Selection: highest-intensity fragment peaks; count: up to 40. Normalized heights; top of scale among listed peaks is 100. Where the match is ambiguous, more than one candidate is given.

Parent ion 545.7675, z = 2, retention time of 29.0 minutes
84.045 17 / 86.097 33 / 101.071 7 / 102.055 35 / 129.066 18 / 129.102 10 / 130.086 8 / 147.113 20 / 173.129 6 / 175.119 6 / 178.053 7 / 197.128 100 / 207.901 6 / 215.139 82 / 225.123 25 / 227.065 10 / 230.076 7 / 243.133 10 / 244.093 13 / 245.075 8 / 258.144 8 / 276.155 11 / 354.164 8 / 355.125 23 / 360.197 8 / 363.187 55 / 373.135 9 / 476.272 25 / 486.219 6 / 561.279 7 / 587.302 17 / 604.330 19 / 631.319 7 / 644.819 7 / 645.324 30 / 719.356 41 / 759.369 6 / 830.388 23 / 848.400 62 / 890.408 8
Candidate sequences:
1) EIEDQLSEK [0.99]
Mods: none
Calculated mass: 1089.5190 Da
Mass error: +1.3 ppm
Intensity explained: 72%
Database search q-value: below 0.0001
Protein match: ATP-dependent Clp protease ATP-binding subunit ClpC (RAM_44790, A0A9R0P745)
Protein positions: 758-766
Organism: Amycolatopsis mediterranei
Peak annotations: 147.113: y1 | 276.155: y2 | 363.187: y3 | 476.272: y4 | 604.330: y5 | 719.356: y6 | 848.400: y7 | 243.133: b2 | 129.102: y1-H2O | 130.086: y1-NH3 | 258.144: y2-H2O | 587.302: y5-NH3 | 830.388: y7-H2O | 225.123: b2-H2O | 354.164: b3-H2O | 102.055: a1 | 215.139: a2 | 227.065: internal-ED-H2O | 244.093: internal-DQ | 245.075: internal-ED | 355.125: internal-EDQ-H2O | 373.135: internal-EDQ | 486.219: internal-IEDQ | 84.045: E-H2O immonium | 86.097: L/I immonium | 101.071: Q immonium

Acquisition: Derived from Amycolatopsis mediterranei S699. Conditions of this sample: material: cells. Enzymatic digestion was performed using trypsin. The experiment used Q Exactive as its mass spectrometer.